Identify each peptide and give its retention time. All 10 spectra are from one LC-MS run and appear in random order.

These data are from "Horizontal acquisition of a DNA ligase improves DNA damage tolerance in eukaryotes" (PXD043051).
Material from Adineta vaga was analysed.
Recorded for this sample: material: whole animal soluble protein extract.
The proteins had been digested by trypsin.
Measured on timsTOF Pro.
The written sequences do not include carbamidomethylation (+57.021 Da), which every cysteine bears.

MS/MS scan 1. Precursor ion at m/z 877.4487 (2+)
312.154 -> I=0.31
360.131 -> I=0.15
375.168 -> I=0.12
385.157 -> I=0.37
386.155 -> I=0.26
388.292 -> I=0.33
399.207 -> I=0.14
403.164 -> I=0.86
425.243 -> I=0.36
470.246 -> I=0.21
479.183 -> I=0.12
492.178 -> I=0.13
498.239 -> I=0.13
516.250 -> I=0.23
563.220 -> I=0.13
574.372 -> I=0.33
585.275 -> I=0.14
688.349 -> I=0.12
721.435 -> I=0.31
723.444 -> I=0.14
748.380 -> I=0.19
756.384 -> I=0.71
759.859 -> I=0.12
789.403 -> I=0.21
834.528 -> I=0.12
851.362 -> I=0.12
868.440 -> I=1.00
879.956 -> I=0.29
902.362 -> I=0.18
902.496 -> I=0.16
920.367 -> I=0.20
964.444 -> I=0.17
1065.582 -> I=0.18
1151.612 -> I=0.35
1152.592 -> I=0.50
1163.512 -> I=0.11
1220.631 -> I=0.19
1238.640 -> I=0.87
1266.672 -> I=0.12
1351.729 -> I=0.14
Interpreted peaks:
375.168: a3
385.157: b3-H2O
388.292: y3
403.164: b3
498.239: b4-H2O
516.250: b4
574.372: y4
585.275: b5-H2O
721.435: y5
756.384: y12++
834.528: y6
868.440: prec-H2O++
902.362: b8-H2O
920.367: b8
1151.612: y9
1220.631: y10-H2O
1238.640: y10
1351.729: y11
Proposed peptide: ELCISSDDIFWLKK
Conf.: high, 99%
RT (min): 74.9

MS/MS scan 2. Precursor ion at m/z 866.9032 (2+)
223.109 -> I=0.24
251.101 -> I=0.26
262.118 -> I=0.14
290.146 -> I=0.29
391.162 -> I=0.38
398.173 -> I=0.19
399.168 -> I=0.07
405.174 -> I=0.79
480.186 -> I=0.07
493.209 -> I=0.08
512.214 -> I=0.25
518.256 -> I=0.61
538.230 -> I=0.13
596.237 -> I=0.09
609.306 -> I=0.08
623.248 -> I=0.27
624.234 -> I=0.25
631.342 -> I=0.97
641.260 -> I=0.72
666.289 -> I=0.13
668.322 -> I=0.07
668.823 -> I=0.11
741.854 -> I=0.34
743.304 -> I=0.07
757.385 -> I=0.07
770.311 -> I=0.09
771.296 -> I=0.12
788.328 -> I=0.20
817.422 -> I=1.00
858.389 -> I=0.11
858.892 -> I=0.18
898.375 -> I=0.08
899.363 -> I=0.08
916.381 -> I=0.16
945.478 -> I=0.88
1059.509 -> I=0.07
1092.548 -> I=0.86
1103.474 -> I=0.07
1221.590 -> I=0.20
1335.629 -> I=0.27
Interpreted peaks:
223.109: a2
251.101: b2
262.118: internal-FN
290.146: y2
391.162: internal-FNE
398.173: b3
405.174: y3
512.214: b4
518.256: y4
538.230: internal-FNEF
623.248: b5-H2O
624.234: b5-NH3
631.342: y5
641.260: b5
668.322: y10++
668.823: y10++ 13C
741.854: y11++
770.311: b6-H2O
771.296: b6-NH3
788.328: b6
817.422: y6
858.389: prec-NH3++
858.892: prec-NH3++ 13C
898.375: b7-H2O
899.363: b7-NH3
916.381: b7
945.478: y7
1092.548: y8
1221.590: y9
1335.629: y10
Proposed peptide: SYFNEFQWLIDDR
Conf.: high, 99%
RT (min): 89.1

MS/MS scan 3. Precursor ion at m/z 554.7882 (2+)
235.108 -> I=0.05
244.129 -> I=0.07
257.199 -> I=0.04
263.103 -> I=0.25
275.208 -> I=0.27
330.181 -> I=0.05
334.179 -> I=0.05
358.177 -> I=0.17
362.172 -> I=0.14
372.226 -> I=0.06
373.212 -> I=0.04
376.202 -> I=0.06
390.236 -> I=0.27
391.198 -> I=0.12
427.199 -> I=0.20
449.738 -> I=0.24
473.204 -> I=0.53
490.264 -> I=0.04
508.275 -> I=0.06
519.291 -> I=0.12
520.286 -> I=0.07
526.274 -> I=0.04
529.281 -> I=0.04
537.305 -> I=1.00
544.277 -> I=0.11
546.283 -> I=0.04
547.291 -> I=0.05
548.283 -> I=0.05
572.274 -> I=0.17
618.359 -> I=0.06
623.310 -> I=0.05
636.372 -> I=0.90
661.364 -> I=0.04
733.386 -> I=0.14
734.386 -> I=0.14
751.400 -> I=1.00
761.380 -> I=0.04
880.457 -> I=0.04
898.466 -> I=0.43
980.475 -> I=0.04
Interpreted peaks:
235.108: internal-FD-CO
244.129: internal-DK
257.199: y2-H2O
263.103: internal-FD
275.208: y2
330.181: a3
358.177: b3
362.172: internal-VFD
372.226: y3-H2O
373.212: y3-NH3
376.202: y6++
390.236: y3
391.198: internal-FDK
449.738: y7++
473.204: b4
490.264: y8-H2O++
519.291: y4-H2O
537.305: y4
544.277: a5
572.274: b5
618.359: y5-H2O
636.372: y5
733.386: y6-H2O
751.400: y6
880.457: y7-H2O
898.466: y7
Proposed peptide: (pyro)-QVFDVFDKK
Conf.: high, 99%
RT (min): 64.1

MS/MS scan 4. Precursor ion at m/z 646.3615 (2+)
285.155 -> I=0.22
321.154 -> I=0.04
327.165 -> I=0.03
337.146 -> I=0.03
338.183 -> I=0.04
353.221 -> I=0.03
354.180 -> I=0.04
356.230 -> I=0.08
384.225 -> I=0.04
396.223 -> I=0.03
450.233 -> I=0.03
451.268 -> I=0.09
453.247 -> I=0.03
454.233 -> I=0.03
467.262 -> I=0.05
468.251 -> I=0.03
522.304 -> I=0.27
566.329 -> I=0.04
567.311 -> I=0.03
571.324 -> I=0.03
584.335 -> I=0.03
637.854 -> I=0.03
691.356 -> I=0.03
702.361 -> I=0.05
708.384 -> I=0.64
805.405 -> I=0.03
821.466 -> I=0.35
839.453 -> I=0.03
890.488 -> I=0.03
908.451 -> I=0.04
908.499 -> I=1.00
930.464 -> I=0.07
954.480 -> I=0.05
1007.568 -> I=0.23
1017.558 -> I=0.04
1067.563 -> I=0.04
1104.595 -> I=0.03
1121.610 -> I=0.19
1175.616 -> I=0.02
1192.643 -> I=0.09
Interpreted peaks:
285.155: b3
321.154: y2-NH3
338.183: y2
356.230: a4
384.225: b4
451.268: y3
453.247: b5-H2O
454.233: b5-NH3
522.304: y4
566.329: b6-H2O
567.311: b6-NH3
584.335: b6
637.854: prec-NH3++
691.356: y5-NH3
708.384: y5
821.466: y6
890.488: y7-H2O
908.499: y7
1007.568: y8
1104.595: y9-NH3
1121.610: y9
1175.616: y10-NH3
1192.643: y10
Proposed peptide: VANVSLWALYR
Conf.: high, 99%
RT (min): 68.4

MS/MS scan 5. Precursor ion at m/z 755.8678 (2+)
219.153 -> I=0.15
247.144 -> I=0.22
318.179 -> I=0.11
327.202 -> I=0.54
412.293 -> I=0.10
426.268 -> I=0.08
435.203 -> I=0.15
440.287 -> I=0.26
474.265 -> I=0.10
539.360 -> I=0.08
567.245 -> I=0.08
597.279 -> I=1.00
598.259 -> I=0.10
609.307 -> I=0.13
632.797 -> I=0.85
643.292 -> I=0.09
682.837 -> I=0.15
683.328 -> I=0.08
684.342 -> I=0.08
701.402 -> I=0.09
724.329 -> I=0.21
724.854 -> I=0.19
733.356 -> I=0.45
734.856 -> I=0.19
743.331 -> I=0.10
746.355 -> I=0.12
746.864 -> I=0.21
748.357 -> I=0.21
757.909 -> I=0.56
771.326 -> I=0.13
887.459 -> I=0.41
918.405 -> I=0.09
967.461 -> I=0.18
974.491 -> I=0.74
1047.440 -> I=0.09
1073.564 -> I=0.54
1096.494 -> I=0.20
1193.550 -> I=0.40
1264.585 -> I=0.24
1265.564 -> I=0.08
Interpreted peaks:
219.153: a2
247.144: b2
318.179: b3
597.279: y9++
609.307: y4
632.797: y10++
724.329: y5
746.864: prec-H2O++
967.461: y7
1096.494: y8
1193.550: y9
1264.585: y10
Proposed peptide: FVAPEDKDWFEK
Conf.: high, 99%
RT (min): 48.5

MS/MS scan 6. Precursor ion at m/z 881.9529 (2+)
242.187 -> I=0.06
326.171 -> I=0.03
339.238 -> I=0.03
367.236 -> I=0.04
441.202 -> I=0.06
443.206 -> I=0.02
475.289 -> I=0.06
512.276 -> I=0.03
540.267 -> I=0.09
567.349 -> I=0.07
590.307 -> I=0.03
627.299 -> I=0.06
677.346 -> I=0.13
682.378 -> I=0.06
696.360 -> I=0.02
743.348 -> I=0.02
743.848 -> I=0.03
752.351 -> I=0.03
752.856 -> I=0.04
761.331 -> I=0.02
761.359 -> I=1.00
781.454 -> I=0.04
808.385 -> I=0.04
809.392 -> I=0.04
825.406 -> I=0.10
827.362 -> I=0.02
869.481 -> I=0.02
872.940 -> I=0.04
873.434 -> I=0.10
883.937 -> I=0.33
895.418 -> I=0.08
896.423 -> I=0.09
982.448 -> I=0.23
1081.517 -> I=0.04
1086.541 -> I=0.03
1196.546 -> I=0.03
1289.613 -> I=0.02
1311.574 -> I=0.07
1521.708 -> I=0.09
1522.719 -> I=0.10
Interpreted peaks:
242.187: b2
326.171: internal-PLD
339.238: b3
540.267: internal-PLDDV
567.349: b5
627.299: internal-PLDDVS
682.378: b6
743.348: b14-H2O++
743.848: b14-NH3++
752.351: b14++
752.856: b14++ 13C
761.359: y14++
781.454: b7
808.385: y7
809.392: y7 13C
825.406: y15++
872.940: prec-H2O++
873.434: prec-NH3++
895.418: y8
896.423: y8 13C
982.448: y9
1081.517: y10
1196.546: y11
1311.574: y12
1521.708: y14
1522.719: y14 13C
Proposed peptide: LKPLDDVSSM(ox)SDAQLK
Conf.: high, 99%
RT (min): 48.7

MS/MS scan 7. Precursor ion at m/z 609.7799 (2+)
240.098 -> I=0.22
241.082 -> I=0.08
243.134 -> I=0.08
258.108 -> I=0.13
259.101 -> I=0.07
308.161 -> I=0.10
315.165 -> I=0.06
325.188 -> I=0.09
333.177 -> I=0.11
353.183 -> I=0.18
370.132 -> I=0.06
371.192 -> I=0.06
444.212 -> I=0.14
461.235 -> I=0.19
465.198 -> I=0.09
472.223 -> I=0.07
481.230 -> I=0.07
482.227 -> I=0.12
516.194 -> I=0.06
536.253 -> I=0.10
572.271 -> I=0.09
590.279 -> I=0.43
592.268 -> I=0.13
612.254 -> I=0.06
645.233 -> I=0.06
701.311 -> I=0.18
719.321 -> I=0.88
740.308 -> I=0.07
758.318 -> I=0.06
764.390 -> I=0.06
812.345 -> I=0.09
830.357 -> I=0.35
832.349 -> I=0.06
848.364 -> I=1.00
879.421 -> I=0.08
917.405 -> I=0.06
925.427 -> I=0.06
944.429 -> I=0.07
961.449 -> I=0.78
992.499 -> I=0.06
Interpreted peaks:
240.098: b2-H2O
241.082: b2-NH3
243.134: internal-LE
258.108: b2
315.165: y3-H2O
333.177: y3
353.183: b3-H2O
371.192: b3
444.212: y4-NH3
461.235: y4
472.223: y8-H2O++
481.230: y8++
482.227: b4-H2O
516.194: internal-EEEQ
536.253: y9-H2O++
572.271: y5-H2O
590.279: y5
612.254: b5-NH3
701.311: y6-H2O
719.321: y6
740.308: b6-H2O
758.318: b6
830.357: y7-H2O
848.364: y7
944.429: y8-NH3
961.449: y8
Proposed peptide: EQLEEEQEGK
Conf.: high, 99%
RT (min): 9.5

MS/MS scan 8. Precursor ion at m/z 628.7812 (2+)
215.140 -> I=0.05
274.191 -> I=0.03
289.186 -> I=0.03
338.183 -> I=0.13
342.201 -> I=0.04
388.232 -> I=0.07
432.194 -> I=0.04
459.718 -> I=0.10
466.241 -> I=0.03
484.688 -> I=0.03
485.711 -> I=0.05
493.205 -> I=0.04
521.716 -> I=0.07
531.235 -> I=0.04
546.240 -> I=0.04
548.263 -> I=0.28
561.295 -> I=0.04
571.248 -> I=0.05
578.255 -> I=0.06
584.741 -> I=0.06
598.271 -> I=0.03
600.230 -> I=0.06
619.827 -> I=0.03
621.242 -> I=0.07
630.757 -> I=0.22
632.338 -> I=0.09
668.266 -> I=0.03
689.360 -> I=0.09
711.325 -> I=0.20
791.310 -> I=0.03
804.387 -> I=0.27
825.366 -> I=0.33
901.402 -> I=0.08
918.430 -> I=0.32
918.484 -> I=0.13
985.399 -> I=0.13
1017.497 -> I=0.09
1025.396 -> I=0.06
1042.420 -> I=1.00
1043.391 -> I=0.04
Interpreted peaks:
215.140: b2
274.191: y2
388.232: y3
432.194: b4
484.688: y7-NH3++
493.205: y7++
521.716: y8++
531.235: y4-NH3
546.240: b5
548.263: y4
578.255: y9++
711.325: y5
825.366: y6
985.399: y7
1025.396: y8-NH3
1042.420: y8
Proposed peptide: TIGCNYCNVR
Conf.: high, 99%
RT (min): 20.6

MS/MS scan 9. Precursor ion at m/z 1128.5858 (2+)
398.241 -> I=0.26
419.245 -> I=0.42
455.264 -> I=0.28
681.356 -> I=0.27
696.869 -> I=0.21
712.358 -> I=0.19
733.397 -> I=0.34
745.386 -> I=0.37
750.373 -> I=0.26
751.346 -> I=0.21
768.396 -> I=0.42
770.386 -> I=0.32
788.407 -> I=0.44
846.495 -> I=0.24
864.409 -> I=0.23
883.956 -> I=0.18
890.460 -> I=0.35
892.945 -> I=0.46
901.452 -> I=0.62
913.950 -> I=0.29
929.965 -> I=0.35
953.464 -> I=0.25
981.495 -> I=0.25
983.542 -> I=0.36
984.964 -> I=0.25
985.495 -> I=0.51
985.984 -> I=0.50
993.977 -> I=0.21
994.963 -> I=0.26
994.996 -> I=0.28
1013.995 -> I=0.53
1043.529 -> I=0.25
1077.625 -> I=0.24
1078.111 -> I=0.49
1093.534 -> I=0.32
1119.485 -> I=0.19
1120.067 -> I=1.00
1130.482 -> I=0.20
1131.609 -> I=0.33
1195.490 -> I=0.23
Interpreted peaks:
398.241: b4
419.245: y3
455.264: b5
681.356: b7
733.397: y6
750.373: b8-H2O
768.396: b8
788.407: y13++
846.495: y7
892.945: y15-NH3++
901.452: y15++
929.965: y16++
983.542: y8
985.495: y17-NH3++
993.977: y17++
1043.529: y18++
1120.067: prec-NH3++
Proposed peptide: VAVQGPESPNFFHLSNLIMR
Conf.: high, 99%
RT (min): 79.6

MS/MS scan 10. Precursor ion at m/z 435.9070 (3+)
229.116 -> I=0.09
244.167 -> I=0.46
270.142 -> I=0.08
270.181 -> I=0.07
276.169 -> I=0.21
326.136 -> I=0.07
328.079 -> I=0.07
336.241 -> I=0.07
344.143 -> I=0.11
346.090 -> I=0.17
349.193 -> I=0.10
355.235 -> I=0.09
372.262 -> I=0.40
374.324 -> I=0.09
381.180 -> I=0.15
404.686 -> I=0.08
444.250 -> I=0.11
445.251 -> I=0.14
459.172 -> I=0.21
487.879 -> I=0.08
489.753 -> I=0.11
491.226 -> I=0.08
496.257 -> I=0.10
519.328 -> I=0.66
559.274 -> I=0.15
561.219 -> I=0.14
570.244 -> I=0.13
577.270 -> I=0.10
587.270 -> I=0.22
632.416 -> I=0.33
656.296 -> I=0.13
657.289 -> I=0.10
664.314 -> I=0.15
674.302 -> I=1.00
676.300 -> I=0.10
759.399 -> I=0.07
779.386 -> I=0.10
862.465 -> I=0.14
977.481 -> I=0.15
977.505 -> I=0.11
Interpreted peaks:
244.167: y2
346.090: internal-DDD
355.235: y3-NH3
372.262: y3
444.250: b4
459.172: internal-LDDD
519.328: y4
559.274: b5
632.416: y5
656.296: b6-H2O
674.302: b6
862.465: y7
977.505: y8
Proposed peptide: SKLDDDLFKPK
Conf.: high, 99%
RT (min): 29.4